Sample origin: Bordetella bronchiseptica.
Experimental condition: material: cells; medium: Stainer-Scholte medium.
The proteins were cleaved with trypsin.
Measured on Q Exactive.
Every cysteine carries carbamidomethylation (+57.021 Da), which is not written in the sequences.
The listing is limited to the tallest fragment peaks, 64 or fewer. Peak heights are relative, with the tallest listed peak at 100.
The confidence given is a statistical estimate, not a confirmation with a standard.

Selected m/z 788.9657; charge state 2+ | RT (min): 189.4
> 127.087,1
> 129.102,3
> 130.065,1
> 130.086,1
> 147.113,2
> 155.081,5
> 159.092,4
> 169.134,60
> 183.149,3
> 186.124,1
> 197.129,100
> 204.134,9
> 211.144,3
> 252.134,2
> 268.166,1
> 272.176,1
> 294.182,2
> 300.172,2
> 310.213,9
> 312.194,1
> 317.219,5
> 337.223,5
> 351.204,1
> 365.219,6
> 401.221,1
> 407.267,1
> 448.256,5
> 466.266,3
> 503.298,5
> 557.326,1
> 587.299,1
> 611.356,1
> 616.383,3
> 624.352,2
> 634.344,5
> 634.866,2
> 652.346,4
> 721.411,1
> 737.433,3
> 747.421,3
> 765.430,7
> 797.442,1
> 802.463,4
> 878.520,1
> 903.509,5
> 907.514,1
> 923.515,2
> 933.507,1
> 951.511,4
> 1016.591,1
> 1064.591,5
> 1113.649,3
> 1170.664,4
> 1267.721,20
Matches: {"PVIPGPLTWLWLGK": 0.99}
Mods: none | Chemical formula: C80H121N17O16 | Monoisotopic mass: 1575.9177 Da | Matched intensity: 85% | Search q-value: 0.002 | Source protein: 5-methyltetrahydropteroyltriglutamate--homocysteine methyltransferase (metE, Q7WKM7) | Residues: 159-172 | Observed mass: 1575.917 Da | Residues whose order the peaks leave open: P1-V2
Fragment matches:
147.11 → y1+
204.13 → y2+
317.22 → y3+
503.30 → y4+
616.38 → y5+
802.46 → y6+
903.51 → y7+
1016.59 → y8+
1113.65 → y9+
557.33 → y9++
1170.66 → y10+
1267.72 → y11+
197.13 → b2+
310.21 → b3+
407.27 → b4+
129.10 → y1-H2O+
130.09 → y1-NH3+
186.12 → y2-H2O+
169.13 → a2+
127.09 → internal PG-CO
155.08 → internal PG
183.15 → internal IP-CO
211.14 → internal IP
252.13 → internal PGP
268.17 → internal IPG
272.18 → internal WL-CO
294.18 → internal PLT-H2O
300.17 → internal WL
312.19 → internal PLT
365.22 → internal IPGP
401.22 → internal LTW
466.27 → internal PGPLT
587.30 → internal TWLW
611.36 → internal PLTWL
652.35 → internal PGPLTW
159.09 → imm. W